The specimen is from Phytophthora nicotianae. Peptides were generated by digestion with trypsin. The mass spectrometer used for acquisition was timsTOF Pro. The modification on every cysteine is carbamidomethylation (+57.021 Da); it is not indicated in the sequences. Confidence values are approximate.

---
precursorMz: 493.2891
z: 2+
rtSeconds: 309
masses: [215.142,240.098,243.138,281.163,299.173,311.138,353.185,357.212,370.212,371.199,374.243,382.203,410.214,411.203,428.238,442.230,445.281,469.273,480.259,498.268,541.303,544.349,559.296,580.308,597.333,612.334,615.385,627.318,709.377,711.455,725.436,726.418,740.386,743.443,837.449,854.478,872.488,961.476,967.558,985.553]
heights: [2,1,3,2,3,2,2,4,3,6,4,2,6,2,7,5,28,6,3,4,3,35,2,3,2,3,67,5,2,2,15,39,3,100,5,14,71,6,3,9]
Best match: IEQAVAQVK [0.99]
PTMs: none
Formula: C43H76N12O14
Calculated mass: 984.5604 Da
Share of listed intensity explained: 83%
Observed mass: 984.564 Da
Residues the ladder does not order: V8-K9
Explained peaks:
215.142 a2
243.138 b2
299.173 internal QAV
353.185 b3-H2O
357.212 y3-NH3
370.212 internal QAVA
371.199 b3
374.243 y3
428.238 y8-NH3^2
442.230 b4
445.281 y4
541.303 b5
544.349 y5
612.334 b6
615.385 y6
726.418 y7-NH3
740.386 b7
743.443 y7
854.478 y8-H2O
872.488 y8